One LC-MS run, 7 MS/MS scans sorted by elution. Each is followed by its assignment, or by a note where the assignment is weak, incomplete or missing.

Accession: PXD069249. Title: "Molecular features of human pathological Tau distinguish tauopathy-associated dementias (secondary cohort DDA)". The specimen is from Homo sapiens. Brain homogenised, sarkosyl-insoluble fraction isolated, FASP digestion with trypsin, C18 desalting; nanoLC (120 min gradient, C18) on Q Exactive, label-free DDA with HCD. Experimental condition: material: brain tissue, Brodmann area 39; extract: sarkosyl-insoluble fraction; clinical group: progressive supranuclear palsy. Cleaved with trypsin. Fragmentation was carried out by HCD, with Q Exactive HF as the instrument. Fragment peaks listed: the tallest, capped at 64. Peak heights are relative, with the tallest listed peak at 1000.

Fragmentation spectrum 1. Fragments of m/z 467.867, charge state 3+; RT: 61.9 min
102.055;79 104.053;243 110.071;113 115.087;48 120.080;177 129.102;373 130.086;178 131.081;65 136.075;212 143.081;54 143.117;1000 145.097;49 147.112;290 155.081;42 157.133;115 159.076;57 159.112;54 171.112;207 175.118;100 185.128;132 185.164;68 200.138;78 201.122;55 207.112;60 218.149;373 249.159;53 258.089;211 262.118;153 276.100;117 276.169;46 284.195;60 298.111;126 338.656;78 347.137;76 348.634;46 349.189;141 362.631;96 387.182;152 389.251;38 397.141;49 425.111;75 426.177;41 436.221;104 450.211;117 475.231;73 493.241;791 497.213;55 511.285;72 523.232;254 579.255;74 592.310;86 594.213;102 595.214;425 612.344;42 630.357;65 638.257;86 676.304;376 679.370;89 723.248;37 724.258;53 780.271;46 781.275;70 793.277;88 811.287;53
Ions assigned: y1 +K (147.11), y2 +A (218.15), y3 +M (349.19), y4 +S (436.22), y5 +G (493.24), y6 +V (592.31), b2 +GI (171.11), b3 +L (284.20), b7 (723.25), y1-H2O (129.10), y1-NH3 (130.09), y2-H2O (200.14), y2-NH3 (201.12), y5-H2O (475.23), a2 (143.12), int AA-CO (115.09), int AA (143.08), int LA-CO (157.13), int LA (185.13), int GSM-H2O (258.09), int GSM (276.10), int GSMA (347.14), Imm-E (102.06), Imm-M (104.05)
Peptide candidates:
1) GILAADESVGSMAK with an iron(III) ion in place of three protons (+52.911 Da); the site is not settled	90%
Protein: Fructose-bisphosphate aldolase C (ALDOC, P09972)
Taxon: Homo sapiens

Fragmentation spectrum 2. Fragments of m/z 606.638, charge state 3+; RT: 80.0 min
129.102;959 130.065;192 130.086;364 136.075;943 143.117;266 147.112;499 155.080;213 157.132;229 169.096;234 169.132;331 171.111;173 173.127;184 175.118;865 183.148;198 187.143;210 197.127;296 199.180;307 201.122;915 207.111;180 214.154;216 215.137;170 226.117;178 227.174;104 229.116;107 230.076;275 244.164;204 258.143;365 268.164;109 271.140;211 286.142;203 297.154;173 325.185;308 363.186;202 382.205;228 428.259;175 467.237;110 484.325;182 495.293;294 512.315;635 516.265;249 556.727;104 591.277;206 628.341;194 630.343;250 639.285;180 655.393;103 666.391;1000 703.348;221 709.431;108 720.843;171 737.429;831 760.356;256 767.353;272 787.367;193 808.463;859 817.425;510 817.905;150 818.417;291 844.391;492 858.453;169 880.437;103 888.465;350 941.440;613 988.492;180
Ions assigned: y1 +K (147.11), y3 +SE (363.19), y6 +PAV (630.34), y15^2 (767.35), b5 (512.32), b7 +PG (666.39), b8 +A (737.43), b9 +A (808.46), y1-H2O (129.10), y1-NH3 (130.09), y2-H2O (258.14), y5-NH3 (516.27), b2-NH3 (169.10), b3-NH3 (268.16), b4-NH3 (382.21), b5-NH3 (495.29), b7-NH3^2 (325.19), a5 (484.33), a8 (709.43), int PGA (226.12), int GVN (271.14), int PGAA (297.15)
Peptide candidates:
1) KGVNLPGAAVDLPAVSEK and an iron(III) ion in place of three protons (+52.911 Da), position not fixed by the fragments	40%

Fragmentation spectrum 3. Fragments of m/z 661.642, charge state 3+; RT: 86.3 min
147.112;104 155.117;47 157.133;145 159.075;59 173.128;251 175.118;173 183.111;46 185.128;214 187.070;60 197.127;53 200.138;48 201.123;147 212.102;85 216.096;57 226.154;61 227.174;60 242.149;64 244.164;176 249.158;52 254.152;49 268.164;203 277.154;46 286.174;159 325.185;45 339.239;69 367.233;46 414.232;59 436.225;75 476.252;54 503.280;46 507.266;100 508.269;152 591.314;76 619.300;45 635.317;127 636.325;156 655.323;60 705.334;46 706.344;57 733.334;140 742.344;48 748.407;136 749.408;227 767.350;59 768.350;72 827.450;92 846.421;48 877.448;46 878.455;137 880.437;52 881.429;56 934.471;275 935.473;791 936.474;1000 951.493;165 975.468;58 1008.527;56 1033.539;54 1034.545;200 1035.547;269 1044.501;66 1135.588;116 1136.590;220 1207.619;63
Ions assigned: y1 +K (147.11), y4 +LEN (503.28), y7 +PNI (827.45), y7^2 (414.23), b2 +DA (187.07), y14-NH3^2 (733.33), a2 (159.08)
Peptide candidates:
1) DATNVGDEGGFAPNILENK plus a sodium ion in place of a proton (+21.982 Da), site not determined	40%

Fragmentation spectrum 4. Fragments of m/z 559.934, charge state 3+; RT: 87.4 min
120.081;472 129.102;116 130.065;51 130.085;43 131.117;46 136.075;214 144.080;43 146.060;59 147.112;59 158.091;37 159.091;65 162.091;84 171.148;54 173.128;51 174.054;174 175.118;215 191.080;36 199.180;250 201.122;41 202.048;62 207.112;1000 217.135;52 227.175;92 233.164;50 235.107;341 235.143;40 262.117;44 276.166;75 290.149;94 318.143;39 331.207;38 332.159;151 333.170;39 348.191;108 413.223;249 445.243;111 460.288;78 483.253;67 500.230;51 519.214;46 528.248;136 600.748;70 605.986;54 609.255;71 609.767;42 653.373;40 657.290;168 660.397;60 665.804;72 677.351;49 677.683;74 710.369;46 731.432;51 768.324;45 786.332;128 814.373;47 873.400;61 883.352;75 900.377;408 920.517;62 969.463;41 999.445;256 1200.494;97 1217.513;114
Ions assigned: y1 +R (175.12), y2 +T (276.17), y3 +H (413.22), y4 +D (528.25), y5 +E (657.29), y6 +E (786.33), y7 +N (900.38), y8 +V (999.45), y8^2 (500.23), y9 +W[Dioxidation] (1217.51), y9^2 (609.26), y10^2 +I (665.80), b2 +SF (235.11), b3 +L (348.19), y1-NH3 (158.09), y6-H2O (768.32), y7-NH3 (883.35), y9-NH3 (1200.49), y9-NH3^2 (600.75), a2 (207.11), int LI-CO (199.18), int LI (227.18), int W[Dioxidation]V-CO (290.15), int W[Dioxidation]V (318.14), int IW[Dioxidation] (332.16), int LIW[Dioxidation] (445.24), Imm-F (120.08), Imm-W (159.09)
Peptide candidates:
1) SFLIW[Dioxidation]VNEEDHTR	90%
Protein: Creatine kinase U-type, mitochondrial (CKMT1A, P12532)
Taxon: Homo sapiens

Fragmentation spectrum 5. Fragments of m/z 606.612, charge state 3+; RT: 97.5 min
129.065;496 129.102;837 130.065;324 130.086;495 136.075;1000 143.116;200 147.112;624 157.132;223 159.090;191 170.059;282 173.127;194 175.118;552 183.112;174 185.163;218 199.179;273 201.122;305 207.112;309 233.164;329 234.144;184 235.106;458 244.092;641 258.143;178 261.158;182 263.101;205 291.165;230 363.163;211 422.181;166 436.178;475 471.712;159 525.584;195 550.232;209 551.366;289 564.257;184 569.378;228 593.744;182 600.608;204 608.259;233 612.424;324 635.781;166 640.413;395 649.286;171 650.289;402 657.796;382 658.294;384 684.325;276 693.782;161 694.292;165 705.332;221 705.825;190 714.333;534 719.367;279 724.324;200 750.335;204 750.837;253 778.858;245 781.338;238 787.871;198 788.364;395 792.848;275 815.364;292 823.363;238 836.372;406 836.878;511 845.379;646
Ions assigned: y1 +K (147.11), y2 +S (234.14), y3 +G (291.17), y8 (719.37), y12^2 (608.26), y13^2 +V (657.80), y14^2 +L (714.33), y15^2 +F (787.87), y15^3 (525.58), y16^2 +D (845.38), b2 +GA (129.07), b3 +D (244.09), y1-H2O (129.10), y1-NH3 (130.09), y13-NH3^2 (649.29), y14-H2O^2 (705.33), y14-NH3^2 (705.83), y15-H2O^2 (778.86), y16-H2O^2 (836.37), y16-NH3^2 (836.88), prec-H2O^3 (600.61), int GSL (258.14), y13^2 iso1 (658.29)
Peptide candidates:
1) GADFLVTEVENGGSLGSK + a calcium ion in place of two protons (+37.947 Da) (site open)	90%
Protein: Pyruvate kinase PKM (PKM, P14618)
Taxon: Homo sapiens

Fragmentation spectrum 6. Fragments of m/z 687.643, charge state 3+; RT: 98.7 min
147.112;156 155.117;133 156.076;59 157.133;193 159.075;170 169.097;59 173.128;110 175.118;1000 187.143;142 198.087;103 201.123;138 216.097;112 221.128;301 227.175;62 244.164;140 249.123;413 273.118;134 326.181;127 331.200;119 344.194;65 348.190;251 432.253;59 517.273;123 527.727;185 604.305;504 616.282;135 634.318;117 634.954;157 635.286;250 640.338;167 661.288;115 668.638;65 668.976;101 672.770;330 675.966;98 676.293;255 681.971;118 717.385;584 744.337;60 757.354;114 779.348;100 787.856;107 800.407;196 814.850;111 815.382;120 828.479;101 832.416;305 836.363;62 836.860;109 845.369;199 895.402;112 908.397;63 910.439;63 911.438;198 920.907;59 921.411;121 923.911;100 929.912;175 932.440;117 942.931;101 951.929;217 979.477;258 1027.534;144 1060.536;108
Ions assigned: no assignments
Peptide candidates: no reliable match

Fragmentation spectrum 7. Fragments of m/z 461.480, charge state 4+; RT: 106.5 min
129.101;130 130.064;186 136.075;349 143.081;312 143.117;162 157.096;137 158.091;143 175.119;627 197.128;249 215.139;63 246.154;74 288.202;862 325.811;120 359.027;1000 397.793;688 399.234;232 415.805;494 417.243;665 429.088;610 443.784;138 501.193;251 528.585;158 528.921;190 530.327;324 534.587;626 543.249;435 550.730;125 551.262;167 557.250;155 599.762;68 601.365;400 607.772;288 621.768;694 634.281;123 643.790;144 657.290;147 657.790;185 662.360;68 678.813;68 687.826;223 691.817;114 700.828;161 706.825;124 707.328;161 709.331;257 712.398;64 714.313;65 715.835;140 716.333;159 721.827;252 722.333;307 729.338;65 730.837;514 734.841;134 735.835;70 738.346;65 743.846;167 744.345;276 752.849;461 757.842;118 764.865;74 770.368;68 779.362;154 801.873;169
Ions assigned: y1 +R (175.12), y2 +L (288.20), y3 +E (417.24), y4 +L (530.33), y5 +A (601.37), y9^2 (551.26), y13^2 (709.33), y14^2 +S (752.85), b2 +AA (143.08), y1-NH3 (158.09), y3-H2O (399.23), y13-NH3^2 (700.83), y14-H2O^2 (743.85), y14-NH3^2 (744.35), Imm-Y (136.08)
Peptide candidates:
1) AAVPSGASTGIYEALELR, carrying a potassium ion in place of a proton (+37.956 Da) at an undetermined site	90%